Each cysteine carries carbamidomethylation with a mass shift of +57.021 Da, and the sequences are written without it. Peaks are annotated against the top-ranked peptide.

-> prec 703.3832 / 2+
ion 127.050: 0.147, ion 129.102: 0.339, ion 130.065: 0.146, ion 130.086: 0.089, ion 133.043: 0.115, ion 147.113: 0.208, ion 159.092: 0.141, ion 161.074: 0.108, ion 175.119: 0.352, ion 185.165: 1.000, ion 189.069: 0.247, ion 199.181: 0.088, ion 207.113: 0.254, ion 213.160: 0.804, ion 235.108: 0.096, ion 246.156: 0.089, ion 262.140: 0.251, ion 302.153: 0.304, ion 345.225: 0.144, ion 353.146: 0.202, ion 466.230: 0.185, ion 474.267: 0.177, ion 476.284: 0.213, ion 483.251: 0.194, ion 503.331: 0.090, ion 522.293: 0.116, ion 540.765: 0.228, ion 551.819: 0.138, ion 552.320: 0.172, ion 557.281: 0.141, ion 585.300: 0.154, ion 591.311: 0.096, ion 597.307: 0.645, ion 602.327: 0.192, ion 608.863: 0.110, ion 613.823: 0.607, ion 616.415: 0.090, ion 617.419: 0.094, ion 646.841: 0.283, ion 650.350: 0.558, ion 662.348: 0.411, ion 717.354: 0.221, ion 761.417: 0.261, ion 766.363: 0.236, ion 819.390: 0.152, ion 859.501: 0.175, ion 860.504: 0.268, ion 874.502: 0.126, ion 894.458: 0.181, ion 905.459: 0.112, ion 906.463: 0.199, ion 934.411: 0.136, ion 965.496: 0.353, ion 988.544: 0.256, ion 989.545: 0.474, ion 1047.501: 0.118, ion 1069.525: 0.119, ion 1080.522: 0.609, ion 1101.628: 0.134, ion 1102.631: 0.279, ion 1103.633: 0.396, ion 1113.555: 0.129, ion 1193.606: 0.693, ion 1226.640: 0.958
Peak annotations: y1-H2O (129.102) | y1-NH3 (130.086) | y1 (147.113) | a2 (185.165) | b2 (213.160) | y2 (262.140) | y8^2 (483.251) | y4 (522.293) | y9^2 (540.765) | y10^2 (597.307) | y11^2 (646.841) | y6 (766.363) | y7 (894.458) | y8 (965.496) | y9 (1080.522) | y10 (1193.606)
Peptide: IVIDAKDEFLDK [very high, 99%]
Mods: none
Monoisotopic mass: 1404.7500 Da
Precursor error: +1.3 ppm
Share of listed intensity explained: 38%
Backbone bonds with an ion: 9 of 11
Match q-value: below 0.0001
From protein: SirA-like domain-containing protein (SMUL_2857, A0AA86AP47)
Protein's organism: Sulfurospirillum multivorans
Stretches of unproven order: D7-E8, F9-L10

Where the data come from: The study's record names Sulfurospirillum multivorans and Sulfurospirillum cavolei NBRC 109482. Sample conditions: material: cells; extract: crude extract, short SDS gel cleanup. Proteolysis was carried out with trypsin. The peptide ions were fragmented by HCD; the mass spectrometer was Orbitrap Fusion.